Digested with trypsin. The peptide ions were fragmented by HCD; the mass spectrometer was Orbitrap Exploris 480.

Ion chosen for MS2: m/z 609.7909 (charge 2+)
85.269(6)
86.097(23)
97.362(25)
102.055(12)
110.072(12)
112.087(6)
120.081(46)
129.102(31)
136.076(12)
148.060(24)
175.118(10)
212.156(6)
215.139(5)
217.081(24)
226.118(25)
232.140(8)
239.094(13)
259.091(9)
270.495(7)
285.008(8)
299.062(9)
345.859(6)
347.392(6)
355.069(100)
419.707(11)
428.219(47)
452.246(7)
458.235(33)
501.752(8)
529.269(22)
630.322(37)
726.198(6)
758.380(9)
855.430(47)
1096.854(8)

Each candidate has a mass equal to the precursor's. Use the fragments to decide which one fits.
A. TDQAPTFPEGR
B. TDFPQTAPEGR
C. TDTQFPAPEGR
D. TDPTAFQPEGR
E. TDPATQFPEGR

The answer is B, TDFPQTAPEGR. Matched b and y ions per candidate: 5 for A, 10 for B, 6 for C, 5 for D and 5 for E.

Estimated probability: 99%
Peak labels:
immonium E	102.06
immonium R-NH3	112.09
immonium F	120.08
y1	175.12
b2	217.08
internal PQ	226.12
y2	232.14
y8-NH3++	419.71
y8++	428.22
y4	458.24
y9++	501.75
y5	529.27
y6	630.32
y7	758.38
y8	855.43